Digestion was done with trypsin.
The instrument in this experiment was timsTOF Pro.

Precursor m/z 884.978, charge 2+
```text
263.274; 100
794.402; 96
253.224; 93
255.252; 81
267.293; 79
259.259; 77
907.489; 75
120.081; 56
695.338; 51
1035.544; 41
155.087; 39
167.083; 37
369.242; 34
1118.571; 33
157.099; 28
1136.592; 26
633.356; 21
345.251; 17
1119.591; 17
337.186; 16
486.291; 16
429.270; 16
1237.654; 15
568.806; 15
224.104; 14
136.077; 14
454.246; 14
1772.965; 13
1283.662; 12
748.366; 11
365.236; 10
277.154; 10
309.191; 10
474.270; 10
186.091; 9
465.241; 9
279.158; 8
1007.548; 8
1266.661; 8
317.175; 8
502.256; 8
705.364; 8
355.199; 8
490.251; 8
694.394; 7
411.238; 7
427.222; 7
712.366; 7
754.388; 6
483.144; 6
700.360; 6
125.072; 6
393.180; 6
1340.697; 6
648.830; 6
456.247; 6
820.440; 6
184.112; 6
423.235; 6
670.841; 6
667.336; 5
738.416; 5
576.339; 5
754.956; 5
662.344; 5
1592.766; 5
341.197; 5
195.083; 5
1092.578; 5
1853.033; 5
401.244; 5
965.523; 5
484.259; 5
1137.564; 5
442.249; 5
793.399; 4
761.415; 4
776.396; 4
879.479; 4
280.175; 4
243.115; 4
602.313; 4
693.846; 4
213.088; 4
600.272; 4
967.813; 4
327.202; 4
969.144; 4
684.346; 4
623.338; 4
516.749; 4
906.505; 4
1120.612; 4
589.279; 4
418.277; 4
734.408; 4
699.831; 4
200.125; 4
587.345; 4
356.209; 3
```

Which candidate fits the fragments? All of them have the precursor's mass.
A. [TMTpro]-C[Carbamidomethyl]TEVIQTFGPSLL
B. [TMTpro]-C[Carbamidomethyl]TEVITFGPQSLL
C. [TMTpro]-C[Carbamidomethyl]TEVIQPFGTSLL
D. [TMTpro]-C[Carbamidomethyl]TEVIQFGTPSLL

(A)
Matches among the b and y ions: 11 for A, 5 for B, 6 for C and 9 for D.

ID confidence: firm, 99%
Fragment matches:
mz,ion
120.081,imm. F
355.199,int GPSL
429.270,y4
465.241,b1
486.291,y5
633.356,y6
667.336,a3
695.338,b3
734.408,y7
776.396,b4-H2O
794.402,b4
907.489,b5
1007.548,a6
1035.544,b6
1118.571,b7-H2O
1136.592,b7
1283.662,b8